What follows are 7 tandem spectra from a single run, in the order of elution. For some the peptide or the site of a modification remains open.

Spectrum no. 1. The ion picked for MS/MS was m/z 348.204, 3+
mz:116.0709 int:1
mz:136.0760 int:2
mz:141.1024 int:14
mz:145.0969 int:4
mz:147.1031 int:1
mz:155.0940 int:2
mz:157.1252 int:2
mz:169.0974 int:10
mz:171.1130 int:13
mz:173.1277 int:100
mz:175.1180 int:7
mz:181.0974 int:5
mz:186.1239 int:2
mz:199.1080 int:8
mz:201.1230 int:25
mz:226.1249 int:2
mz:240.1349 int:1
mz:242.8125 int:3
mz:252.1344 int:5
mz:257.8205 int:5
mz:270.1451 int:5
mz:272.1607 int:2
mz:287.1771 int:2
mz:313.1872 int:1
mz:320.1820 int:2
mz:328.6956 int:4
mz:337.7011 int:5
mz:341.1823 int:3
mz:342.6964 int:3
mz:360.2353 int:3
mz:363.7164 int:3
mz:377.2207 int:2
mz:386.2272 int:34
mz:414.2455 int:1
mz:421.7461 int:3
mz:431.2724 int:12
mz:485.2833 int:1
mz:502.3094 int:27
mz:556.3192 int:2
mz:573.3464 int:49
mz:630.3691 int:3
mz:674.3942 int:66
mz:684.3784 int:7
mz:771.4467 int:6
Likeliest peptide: SLAPTAAAK[Carbamidomethyl]R (high)
PTMs: carbamidomethylation on K9 | Molecular formula: C44H79N15O14
Matched peaks:
m/z 141.1024: int. AP-CO
m/z 169.0974: int. AP
m/z 171.1130: int. PT-CO
m/z 173.1277: a2
m/z 175.1180: y1
m/z 181.0974: int. PT-H2O
m/z 199.1080: int. PT
m/z 201.1230: b2
m/z 252.1344: int. APT-H2O
m/z 257.8205: y7+++
m/z 270.1451: int. APT
m/z 272.1607: b3
m/z 287.1771: y5++
m/z 328.6956: y6-H2O++
m/z 337.7011: y6++
m/z 341.1823: int. APTA
m/z 360.2353: y2
m/z 377.2207: y7-H2O++
m/z 386.2272: y7++
m/z 414.2455: y3-NH3
m/z 421.7461: y8++
m/z 431.2724: y3
m/z 485.2833: y4-NH3
m/z 502.3094: y4
m/z 556.3192: y5-NH3
m/z 573.3464: y5
m/z 674.3942: y6
m/z 771.4467: y7

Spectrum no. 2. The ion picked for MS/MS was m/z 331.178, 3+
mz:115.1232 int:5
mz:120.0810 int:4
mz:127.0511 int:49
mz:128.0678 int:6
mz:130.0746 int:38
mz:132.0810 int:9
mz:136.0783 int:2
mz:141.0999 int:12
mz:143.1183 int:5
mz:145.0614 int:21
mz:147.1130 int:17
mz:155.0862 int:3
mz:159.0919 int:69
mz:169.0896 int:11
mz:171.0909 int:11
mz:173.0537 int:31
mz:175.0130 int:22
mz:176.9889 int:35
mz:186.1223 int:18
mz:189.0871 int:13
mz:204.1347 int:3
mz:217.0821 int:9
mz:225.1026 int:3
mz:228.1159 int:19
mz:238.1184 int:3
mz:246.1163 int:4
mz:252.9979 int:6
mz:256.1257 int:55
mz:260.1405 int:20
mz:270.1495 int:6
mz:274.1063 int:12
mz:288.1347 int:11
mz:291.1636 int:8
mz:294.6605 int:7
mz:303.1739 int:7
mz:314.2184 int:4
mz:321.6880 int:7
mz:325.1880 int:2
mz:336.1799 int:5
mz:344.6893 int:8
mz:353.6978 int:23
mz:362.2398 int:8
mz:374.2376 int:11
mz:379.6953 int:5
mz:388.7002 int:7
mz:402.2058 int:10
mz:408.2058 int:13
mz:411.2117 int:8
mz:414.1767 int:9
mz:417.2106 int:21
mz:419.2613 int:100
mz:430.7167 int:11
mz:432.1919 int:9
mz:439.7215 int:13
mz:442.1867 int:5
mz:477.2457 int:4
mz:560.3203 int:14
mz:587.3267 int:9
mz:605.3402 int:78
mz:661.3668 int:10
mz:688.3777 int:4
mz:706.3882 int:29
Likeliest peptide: IGDTWSK[Carbamidomethyl]K (moderate); or IGDTWSKK[Carbamidomethyl] (very low)
These differ only in where the modification sits.
Matched peaks under the best match:
m/z 143.1183: a2
m/z 145.0614: int. GD-CO
m/z 147.1130: y1
m/z 159.0919: Imm-W
m/z 173.0537: int. GD
m/z 189.0871: int. DT-CO
m/z 217.0821: int. DT
m/z 260.1405: int. TW-CO
m/z 288.1347: int. TW
m/z 294.6605: y4-NH3++
m/z 303.1739: y4++
m/z 314.2184: y2-H2O
m/z 344.6893: y5-H2O++
m/z 353.6978: y5++
m/z 402.2058: y6-H2O++
m/z 411.2117: y6++
m/z 419.2613: y3
m/z 430.7167: y7-H2O++
m/z 439.7215: y7++
m/z 587.3267: y4-H2O
m/z 605.3402: y4
m/z 688.3777: y5-H2O
m/z 706.3882: y5

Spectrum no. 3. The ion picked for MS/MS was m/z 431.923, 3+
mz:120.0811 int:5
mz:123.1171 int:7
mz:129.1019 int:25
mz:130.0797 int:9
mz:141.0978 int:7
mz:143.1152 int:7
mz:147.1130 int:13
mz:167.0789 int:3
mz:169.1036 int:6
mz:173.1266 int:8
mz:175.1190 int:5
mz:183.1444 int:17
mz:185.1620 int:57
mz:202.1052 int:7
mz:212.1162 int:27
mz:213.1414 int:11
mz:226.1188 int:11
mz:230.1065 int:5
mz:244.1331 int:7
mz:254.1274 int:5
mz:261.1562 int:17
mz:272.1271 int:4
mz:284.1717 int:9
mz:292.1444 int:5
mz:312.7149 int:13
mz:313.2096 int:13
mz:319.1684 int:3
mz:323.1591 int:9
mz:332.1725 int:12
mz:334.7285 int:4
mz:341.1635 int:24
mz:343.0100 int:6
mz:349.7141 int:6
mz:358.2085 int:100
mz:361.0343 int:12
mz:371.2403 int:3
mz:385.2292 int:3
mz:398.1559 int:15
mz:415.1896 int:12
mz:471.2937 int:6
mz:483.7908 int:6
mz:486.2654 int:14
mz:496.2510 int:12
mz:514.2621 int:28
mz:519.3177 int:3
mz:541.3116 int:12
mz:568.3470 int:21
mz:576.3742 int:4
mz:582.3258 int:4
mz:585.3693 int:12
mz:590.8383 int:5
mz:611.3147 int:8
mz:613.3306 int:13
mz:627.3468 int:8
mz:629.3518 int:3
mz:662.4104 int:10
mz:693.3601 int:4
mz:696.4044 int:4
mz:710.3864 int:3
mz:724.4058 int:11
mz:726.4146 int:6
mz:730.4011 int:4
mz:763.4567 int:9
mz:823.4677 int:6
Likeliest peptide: LVDGK[Carbamidomethyl]GVPIPNK (moderate)
Matched peaks:
m/z 129.1019: y1-H2O
m/z 147.1130: y1
m/z 261.1562: y2
m/z 358.2085: y3
m/z 471.2937: y4
m/z 483.7908: y9++
m/z 568.3470: y5
m/z 582.3258: y11-NH3++
m/z 590.8383: y11++
m/z 627.3468: b6
m/z 726.4146: b7
m/z 823.4677: b8

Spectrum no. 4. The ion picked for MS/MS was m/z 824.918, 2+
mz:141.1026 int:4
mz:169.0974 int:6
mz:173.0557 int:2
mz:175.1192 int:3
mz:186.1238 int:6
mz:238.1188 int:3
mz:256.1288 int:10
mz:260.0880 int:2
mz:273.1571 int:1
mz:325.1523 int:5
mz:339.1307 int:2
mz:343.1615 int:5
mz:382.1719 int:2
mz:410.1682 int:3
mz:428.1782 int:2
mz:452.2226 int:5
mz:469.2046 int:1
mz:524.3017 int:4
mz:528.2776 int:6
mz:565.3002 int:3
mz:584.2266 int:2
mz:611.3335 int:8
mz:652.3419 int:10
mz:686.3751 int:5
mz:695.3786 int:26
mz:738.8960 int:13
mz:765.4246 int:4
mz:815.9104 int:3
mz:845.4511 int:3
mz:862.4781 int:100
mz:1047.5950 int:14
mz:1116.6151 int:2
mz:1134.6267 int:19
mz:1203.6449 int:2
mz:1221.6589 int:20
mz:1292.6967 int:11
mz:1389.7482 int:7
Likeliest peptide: GDSPASSK[Carbamidomethyl]PISINYR (high)
PTMs: carbamidomethylation on K8 | Molecular formula: C70H113N21O25
Matched peaks:
m/z 141.1026: int. PA-CO
m/z 169.0974: int. PA
m/z 173.0557: b2
m/z 175.1192: y1
m/z 238.1188: int. SPA-H2O
m/z 256.1288: int. SPA
m/z 260.0880: b3
m/z 273.1571: int. SK[Carbamidomethyl]
m/z 339.1307: b4-H2O
m/z 343.1615: int. SPAS
m/z 410.1682: b5-H2O
m/z 428.1782: b5
m/z 452.2226: y3
m/z 524.3017: y8++
m/z 528.2776: int. PASSK[Carbamidomethyl]
m/z 584.2266: b7-H2O
m/z 611.3335: y10++
m/z 652.3419: y5
m/z 686.3751: y12-H2O++
m/z 695.3786: y12++
m/z 738.8960: y13++
m/z 765.4246: y6
m/z 815.9104: precursor-H2O++
m/z 845.4511: y7-NH3
m/z 862.4781: y7
m/z 1047.5950: y8
m/z 1116.6151: y9-H2O
m/z 1134.6267: y9
m/z 1203.6449: y10-H2O
m/z 1221.6589: y10
m/z 1292.6967: y11
m/z 1389.7482: y12

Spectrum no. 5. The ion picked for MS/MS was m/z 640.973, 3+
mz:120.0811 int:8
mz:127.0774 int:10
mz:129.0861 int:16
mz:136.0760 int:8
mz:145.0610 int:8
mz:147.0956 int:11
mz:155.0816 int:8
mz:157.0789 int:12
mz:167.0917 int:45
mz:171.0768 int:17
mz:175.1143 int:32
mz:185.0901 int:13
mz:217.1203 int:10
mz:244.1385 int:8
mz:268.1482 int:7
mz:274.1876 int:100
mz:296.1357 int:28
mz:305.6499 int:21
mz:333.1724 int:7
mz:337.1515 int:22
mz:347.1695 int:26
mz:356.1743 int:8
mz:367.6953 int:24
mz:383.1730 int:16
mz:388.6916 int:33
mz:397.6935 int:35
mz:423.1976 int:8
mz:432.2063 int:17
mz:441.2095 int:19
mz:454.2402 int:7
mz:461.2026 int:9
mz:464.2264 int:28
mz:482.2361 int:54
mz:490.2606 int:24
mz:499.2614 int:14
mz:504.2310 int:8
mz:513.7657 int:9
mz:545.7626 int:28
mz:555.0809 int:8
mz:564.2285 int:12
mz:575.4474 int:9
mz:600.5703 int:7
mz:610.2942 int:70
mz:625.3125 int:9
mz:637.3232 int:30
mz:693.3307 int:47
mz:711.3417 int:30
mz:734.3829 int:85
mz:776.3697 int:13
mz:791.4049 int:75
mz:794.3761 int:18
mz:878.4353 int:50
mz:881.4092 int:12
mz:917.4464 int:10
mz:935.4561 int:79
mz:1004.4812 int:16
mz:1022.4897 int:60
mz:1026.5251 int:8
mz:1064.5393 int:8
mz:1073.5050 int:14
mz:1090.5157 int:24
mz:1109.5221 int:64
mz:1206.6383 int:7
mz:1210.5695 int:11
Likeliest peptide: [Carbamidomethyl]-HTSVQTTSSGSGPFTDVR (low); or H[Carbamidomethyl]TSVQTTSSGSGPFTDVR (very low)
These differ only in where the modification sits.
Matched peaks under the best match:
m/z 120.0811: Imm-F
m/z 129.0861: y2-NH3++
m/z 145.0610: int. SG
m/z 155.0816: int. GP
m/z 167.0917: a1
m/z 274.1876: y2
m/z 296.1357: b2
m/z 305.6499: b5++
m/z 347.1695: b6-H2O++
m/z 356.1743: b6++
m/z 367.6953: y6++
m/z 397.6935: b7-H2O++
m/z 441.2095: b8-H2O++
m/z 454.2402: a4
m/z 461.2026: int. PFTD
m/z 464.2264: b4-H2O
m/z 482.2361: b4
m/z 490.2606: y4
m/z 610.2942: b5
m/z 693.3307: b6-H2O
m/z 711.3417: b6
m/z 734.3829: y6
m/z 791.4049: y7
m/z 794.3761: b7-H2O
m/z 878.4353: y8
m/z 881.4092: b8-H2O
m/z 917.4464: y9-H2O
m/z 935.4561: y9
m/z 1004.4812: y10-H2O
m/z 1022.4897: y10
m/z 1109.5221: y11
m/z 1210.5695: y12

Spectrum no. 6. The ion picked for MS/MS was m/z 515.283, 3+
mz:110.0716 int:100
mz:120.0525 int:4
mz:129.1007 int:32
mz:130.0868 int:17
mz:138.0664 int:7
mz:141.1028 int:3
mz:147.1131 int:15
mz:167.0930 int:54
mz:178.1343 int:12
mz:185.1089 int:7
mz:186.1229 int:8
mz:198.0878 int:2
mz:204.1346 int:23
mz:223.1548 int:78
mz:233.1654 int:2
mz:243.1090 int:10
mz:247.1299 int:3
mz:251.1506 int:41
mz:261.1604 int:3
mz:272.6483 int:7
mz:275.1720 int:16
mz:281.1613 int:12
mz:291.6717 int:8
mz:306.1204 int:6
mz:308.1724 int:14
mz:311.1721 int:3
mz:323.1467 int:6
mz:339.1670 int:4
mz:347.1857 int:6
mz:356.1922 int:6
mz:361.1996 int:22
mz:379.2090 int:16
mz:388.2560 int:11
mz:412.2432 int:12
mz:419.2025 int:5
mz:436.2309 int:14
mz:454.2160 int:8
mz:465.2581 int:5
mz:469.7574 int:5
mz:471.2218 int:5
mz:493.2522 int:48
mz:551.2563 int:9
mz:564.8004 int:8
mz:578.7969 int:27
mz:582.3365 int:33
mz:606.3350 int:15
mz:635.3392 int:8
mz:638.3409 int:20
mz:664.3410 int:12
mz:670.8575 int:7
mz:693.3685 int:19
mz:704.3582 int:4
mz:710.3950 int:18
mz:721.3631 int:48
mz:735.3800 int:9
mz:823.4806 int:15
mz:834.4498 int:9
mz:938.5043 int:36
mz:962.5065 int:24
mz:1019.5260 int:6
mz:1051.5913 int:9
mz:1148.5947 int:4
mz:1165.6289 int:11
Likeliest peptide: HIQNIDIQH[Carbamidomethyl]LAGK (high)
PTMs: carbamidomethylation on H9 | Molecular formula: C67H110N22O20
Matched peaks:
m/z 110.0716: Imm-H
m/z 129.1007: y1-H2O
m/z 130.0868: y1-NH3
m/z 147.1131: y1
m/z 186.1229: y2-H2O
m/z 204.1346: y2
m/z 223.1548: a2
m/z 243.1090: int. QN
m/z 247.1299: b4++
m/z 251.1506: b2
m/z 275.1720: y3
m/z 291.6717: y5++
m/z 308.1724: int. H[Carbamidomethyl]L
m/z 323.1467: int. QH[Carbamidomethyl]
m/z 347.1857: y6-NH3++
m/z 356.1922: int. IQN
m/z 361.1996: b3-H2O
m/z 379.2090: b3
m/z 388.2560: y4
m/z 412.2432: y7++
m/z 436.2309: int. IQH[Carbamidomethyl]
m/z 465.2581: a4
m/z 469.7574: y8++
m/z 471.2218: int. QNID
m/z 493.2522: b4
m/z 551.2563: int. DIQH[Carbamidomethyl]
m/z 578.7969: b9++
m/z 582.3365: y5
m/z 606.3350: b5
m/z 635.3392: b10++
m/z 638.3409: y11-H2O++
m/z 670.8575: b11++
m/z 693.3685: y6-NH3
m/z 710.3950: y6
m/z 721.3631: b6
m/z 823.4806: y7
m/z 834.4498: b7
m/z 938.5043: y8
m/z 962.5065: b8
m/z 1051.5913: y9
m/z 1165.6289: y10

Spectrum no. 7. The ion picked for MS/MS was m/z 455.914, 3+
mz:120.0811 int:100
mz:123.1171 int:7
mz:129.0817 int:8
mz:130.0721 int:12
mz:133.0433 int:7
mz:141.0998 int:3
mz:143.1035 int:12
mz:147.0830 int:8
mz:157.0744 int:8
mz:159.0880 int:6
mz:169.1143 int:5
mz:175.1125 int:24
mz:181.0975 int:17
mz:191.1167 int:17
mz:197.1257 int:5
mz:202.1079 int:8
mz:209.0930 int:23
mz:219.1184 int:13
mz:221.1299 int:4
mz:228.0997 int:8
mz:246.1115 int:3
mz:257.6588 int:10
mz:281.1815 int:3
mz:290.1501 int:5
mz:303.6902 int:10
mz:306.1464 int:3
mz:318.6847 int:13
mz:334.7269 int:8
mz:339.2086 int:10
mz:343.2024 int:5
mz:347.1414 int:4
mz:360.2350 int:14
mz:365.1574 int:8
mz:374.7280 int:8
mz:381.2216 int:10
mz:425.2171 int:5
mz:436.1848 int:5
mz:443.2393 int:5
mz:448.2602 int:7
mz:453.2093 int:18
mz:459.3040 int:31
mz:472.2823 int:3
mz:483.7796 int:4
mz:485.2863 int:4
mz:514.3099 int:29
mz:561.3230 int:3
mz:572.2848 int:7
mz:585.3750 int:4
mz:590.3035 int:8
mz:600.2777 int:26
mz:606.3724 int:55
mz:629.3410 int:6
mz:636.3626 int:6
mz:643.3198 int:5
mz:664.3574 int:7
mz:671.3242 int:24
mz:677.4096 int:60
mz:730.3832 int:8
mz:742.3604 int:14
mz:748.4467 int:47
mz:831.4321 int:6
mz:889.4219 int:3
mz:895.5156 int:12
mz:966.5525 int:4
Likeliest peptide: QPSSAFAAFVK[Carbamidomethyl]R (moderate)
Matched peaks:
m/z 120.0811: Imm-F
m/z 209.0930: b2-NH3
m/z 290.1501: int. AFA
m/z 303.6902: y4++
m/z 306.1464: int. SAF
m/z 339.2086: y5++
m/z 360.2350: y2
m/z 374.7280: y6++
m/z 448.2602: y7++
m/z 453.2093: b5-H2O
m/z 459.3040: y3
m/z 483.7796: y8++
m/z 600.2777: b6-H2O
m/z 606.3724: y4
m/z 677.4096: y5
m/z 748.4467: y6
m/z 889.4219: b9-H2O
m/z 895.5156: y7
m/z 966.5525: y8

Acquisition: The analysed material came from Homo sapiens. Sample details: material: amniotic fluid. The peptides come from proteins digested with trypsin. Instrument = Orbitrap Exploris 480.